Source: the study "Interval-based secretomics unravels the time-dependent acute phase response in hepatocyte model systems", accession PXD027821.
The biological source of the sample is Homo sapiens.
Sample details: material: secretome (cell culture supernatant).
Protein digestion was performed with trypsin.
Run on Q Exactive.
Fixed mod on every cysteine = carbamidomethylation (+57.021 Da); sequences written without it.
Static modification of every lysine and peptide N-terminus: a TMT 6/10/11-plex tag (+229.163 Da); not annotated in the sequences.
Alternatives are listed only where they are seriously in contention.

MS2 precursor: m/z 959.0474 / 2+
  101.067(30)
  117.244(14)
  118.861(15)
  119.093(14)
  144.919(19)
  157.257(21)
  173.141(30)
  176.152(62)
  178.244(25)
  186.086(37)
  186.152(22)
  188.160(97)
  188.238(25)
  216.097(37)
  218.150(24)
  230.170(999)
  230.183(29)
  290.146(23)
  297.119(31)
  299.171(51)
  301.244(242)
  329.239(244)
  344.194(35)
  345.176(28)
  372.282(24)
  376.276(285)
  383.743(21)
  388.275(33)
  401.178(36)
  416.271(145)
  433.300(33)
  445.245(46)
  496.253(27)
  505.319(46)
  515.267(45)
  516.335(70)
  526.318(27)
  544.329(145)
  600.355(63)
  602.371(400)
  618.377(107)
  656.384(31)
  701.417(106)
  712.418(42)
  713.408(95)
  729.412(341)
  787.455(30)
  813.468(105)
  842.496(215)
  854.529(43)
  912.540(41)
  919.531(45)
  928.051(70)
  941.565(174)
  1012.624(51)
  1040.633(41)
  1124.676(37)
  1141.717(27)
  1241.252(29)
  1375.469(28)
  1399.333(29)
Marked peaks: 186.086 internal QG | 216.097 internal SQ | 230.170 cleaved tag | 299.171 internal GQL | 301.244 a1 | 329.239 b1 | 376.276 y1 | 388.275 a2 | 401.178 internal SQGQ | 416.271 b2 | 505.319 y2 | 516.335 a3 | 526.318 b3-H2O | 544.329 b3 | 602.371 y3 | 701.417 a5 | 712.418 y4-H2O | 713.408 y4-NH3 | 729.412 b5 | 813.468 y5-CH4SO | 842.496 b6 | 912.540 y6-CH4SO | 941.565 b7 | 1040.633 b8
Possible sequences: {"VSQGQLVVM(ox)QPEK": "firm, 99%"}
PTMs: oxidation on M9
Precursor error: -0.2 ppm
Explained intensity: 75%
Protein: Protein disulfide-isomerase A4 (PDIA4, P13667)
Protein's organism: Homo sapiens
Neutral mass: 1916.080 Da
Order taken from the database: G4-Q5, M9-Q10